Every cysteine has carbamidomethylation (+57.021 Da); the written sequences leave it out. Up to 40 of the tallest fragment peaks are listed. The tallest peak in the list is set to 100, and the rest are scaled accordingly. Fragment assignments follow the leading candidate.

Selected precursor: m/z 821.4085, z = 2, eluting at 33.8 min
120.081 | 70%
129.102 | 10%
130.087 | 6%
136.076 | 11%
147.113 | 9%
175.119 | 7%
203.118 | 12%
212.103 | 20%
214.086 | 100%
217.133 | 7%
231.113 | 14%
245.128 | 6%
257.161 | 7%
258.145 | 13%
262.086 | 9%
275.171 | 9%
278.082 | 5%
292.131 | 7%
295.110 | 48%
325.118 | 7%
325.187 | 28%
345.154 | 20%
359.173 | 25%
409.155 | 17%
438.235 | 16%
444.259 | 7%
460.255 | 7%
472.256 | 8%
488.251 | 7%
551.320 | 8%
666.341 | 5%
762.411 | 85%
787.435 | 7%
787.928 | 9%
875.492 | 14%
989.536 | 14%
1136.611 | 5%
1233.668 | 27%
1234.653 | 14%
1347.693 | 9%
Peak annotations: 147.113: y1 +K; 275.171: y2 +Q; 438.235: y3 +Y; 551.320: y4 +L; 762.411: y6 +PN; 875.492: y7 +L; 989.536: y8 +N; 1136.611: y9 +F; 1233.668: y10 +P; 1347.693: y11 +N; 295.110: b2 +FM(+15.99); 409.155: b3 +N; 129.102: y1-H2O; 130.087: y1-NH3; 257.161: y2-H2O; 258.145: y2-NH3; 231.113: b2-CH4SO; 345.154: b3-CH4SO; 212.103: int NP; 217.133: int PF-CO; 245.128: int PF; 262.086: int M(+15.99)N; 292.131: int YQ; 325.187: int NLP; 359.173: int NPF; 472.256: int PFNL; 488.251: int PNLY; 120.081: immonium F; 136.076: immonium Y
Possible sequences:
1. FM(+15.99)NPFNLPNLYQK: 99%
Modified residues: oxidation on M2
Elemental formula: C77H112N18O20S
Theoretical neutral mass: 1640.8021 Da
Error: +0.2 ppm
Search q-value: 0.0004
Protein match: Stress-induced-phosphoprotein 1 (Stip1, Q60864)
Position in protein: 124-136
Taxon: Mus musculus
Order not shown by the fragments: F1-M2, P8-N9

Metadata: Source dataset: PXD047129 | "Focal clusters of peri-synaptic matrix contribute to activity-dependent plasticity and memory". This one is from Mus musculus. Digest: trypsin. Instrument of acquisition: Q Exactive HF.